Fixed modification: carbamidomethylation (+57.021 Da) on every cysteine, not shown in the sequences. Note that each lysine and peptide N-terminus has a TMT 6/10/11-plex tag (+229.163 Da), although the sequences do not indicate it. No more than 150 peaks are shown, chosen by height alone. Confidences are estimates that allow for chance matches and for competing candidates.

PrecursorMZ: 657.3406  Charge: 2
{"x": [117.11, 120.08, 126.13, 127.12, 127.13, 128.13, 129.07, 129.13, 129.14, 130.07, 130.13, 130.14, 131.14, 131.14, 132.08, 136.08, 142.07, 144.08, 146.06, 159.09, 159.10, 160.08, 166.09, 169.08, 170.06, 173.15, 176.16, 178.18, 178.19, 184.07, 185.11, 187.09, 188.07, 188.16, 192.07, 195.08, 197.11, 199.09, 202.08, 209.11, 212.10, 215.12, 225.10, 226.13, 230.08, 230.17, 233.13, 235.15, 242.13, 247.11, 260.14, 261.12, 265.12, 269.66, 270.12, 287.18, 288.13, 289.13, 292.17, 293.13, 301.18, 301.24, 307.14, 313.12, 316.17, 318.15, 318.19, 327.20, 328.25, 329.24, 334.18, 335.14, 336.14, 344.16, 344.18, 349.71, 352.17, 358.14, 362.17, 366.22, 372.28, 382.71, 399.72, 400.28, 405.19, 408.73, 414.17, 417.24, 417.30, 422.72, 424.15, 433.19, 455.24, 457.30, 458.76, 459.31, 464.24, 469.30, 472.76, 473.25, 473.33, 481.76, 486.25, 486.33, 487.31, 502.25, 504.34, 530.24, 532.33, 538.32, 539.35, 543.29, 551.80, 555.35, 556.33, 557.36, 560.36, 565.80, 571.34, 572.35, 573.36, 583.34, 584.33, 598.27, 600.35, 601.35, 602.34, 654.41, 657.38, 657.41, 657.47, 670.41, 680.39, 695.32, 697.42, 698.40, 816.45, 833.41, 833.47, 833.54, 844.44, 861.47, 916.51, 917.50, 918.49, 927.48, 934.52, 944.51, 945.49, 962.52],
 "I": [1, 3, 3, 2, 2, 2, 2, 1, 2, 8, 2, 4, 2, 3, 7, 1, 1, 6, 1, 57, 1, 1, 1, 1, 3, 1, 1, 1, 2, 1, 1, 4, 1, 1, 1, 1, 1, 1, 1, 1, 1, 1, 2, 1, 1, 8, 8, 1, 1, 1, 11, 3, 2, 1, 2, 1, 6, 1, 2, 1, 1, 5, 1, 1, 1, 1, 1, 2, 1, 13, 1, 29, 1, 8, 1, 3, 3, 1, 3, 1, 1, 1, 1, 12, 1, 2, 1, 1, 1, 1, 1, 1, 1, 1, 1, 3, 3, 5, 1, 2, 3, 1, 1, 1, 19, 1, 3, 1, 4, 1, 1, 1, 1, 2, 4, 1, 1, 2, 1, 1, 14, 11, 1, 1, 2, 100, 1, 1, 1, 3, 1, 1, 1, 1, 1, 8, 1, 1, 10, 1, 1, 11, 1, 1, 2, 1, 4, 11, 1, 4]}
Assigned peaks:
y1	166.09
y2	352.17
b1	329.24
b2	400.28
b3	487.31
b4	601.35
b5	698.40
b6	861.47
b7	962.52
y4-H2O	598.27
y5-H2O	695.32
b3-H2O	469.30
b4-H2O	583.34
b4-NH3	584.33
b5-H2O	680.39
b6-NH3	844.44
b7-H2O	944.51
b7-NH3	945.49
a1	301.24
a2	372.28
a3	459.31
a4	573.36
a5	670.41
a6	833.47
a7	934.52
internal SN-H2O	184.07
internal SN	202.08
internal NP	212.10
internal PY-CO	233.13
internal YT-H2O	247.11
internal TW-CO	260.14
internal PY	261.12
internal YT	265.12
internal TW-H2O	270.12
internal TW	288.13
internal PYT-H2O	344.16
internal PYT	362.17
imm F	120.08
imm Y	136.08
imm W	159.09
whole tag	230.17
tag reporter	126.13
tag reporter	127.12
tag reporter	127.13
tag reporter	128.13
tag reporter	129.13
tag reporter	129.14
tag reporter	130.13
tag reporter	130.14
tag reporter	131.14
tag reporter	131.14
Rank 1: VASNPYTWF
Conf.: near certain
Not ruled out: n/a
Mods: only the fixed ones | Formula: C61[13C]4H89N12[15N]O16 | Monoisotopic mass: 1312.6655 Da | Precursor mass error: +0.9 ppm | Intensity explained: 73% | Cleavages seen: 8 of 8 | From protein: Spectrin alpha chain, non-erythrocytic 1 (SPTAN1, Q13813) | Position in protein: 2162-2170 | Species: Homo sapiens | Peptide ends: one end was not made by the enzyme

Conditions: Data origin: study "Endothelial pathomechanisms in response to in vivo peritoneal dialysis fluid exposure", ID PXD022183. The sample was sourced from Homo sapiens. Micro-dissected arteriolar rings lysed in urea/thiourea/CHAPS buffer, FASP tryptic digestion, TMT 10-plex labelling, pooled, high-pH reverse-phase offline fractionation, low-pH nano-LC-MS/MS with data-dependent top-15 HCD on Orbitrap. Enzymatic digestion was performed using trypsin. How were the spectra acquired? On Q Exactive, using HCD.